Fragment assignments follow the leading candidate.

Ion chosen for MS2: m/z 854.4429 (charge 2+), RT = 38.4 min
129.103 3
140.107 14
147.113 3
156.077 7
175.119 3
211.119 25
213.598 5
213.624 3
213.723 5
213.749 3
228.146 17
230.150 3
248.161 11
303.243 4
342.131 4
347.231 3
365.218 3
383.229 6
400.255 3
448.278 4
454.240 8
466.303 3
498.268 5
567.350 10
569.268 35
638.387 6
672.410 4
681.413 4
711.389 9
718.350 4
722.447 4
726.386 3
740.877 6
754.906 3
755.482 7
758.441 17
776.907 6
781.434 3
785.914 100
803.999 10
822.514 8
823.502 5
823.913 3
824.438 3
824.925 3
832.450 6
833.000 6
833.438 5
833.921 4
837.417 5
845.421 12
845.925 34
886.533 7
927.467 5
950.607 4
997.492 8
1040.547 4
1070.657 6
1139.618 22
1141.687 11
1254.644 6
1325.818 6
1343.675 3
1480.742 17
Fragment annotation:
y1: 156.077
y4: 498.268
y6: 711.389
y8: 927.467
y9: 1040.547
y10: 1139.618
y11: 1254.644
y13: 1480.742
y13++: 740.877
b2: 228.146
b4: 454.240
b5: 569.268
b9: 997.492
b13++: 726.386
b14++: 776.907
b2-NH3: 211.119
p-NH3++: 845.925
internal PED: 342.131
Peptide: ARPEDVISEGRGK[Propionyl]TH
Conf.: probable
Modified residues: propionylation on K13
Elemental formula: C71H118N24O25
Calculated monoisotopic mass: 1706.8700 Da
Precursor mass error: +0.7 ppm
Intensity explained: 39%
Bonds covered: 9 of 14
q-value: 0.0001
Protein's organism: Homo sapiens
Observed mass: 1706.871 Da

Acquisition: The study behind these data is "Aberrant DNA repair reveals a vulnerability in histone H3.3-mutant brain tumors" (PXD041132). The sample originates from Homo sapiens. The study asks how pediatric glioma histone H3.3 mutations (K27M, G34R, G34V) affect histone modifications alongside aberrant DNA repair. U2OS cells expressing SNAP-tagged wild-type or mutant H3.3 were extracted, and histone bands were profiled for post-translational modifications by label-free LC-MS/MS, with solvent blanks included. Conditions of this sample: strain: U2OS; material: cells (histone gel bands from total extract). The proteins had been digested by trypsin. The instrument in this experiment was Q Exactive HF; ions were fragmented by HCD.